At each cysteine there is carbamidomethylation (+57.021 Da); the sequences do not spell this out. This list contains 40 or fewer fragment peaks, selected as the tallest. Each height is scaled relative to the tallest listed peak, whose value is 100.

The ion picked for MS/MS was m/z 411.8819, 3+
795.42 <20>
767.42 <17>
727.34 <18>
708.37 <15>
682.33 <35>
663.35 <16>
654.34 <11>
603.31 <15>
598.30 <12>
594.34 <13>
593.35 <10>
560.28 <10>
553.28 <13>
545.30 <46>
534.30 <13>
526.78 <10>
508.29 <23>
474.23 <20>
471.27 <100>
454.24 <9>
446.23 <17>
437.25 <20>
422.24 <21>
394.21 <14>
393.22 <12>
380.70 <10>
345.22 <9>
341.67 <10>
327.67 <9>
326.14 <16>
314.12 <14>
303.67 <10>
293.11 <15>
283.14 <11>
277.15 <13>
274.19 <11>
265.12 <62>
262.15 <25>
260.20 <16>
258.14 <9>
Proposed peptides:
1) YEPAREPMLK	60%
2) another sequence or form	40%
Peak annotations: 260.20 -> y2; 471.27 -> y8++; 293.11 -> b2; 526.78 -> y9-H2O++; 265.12 -> a2; 454.24 -> int(EPAR); 682.33 -> int(PAREPM)

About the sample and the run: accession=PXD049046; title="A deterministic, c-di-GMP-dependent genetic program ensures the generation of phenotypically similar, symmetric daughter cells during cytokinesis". Origin (species): Myxococcus xanthus. enzyme=trypsin. Fragmentation was carried out by HCD, with Orbitrap Exploris 480 as the instrument.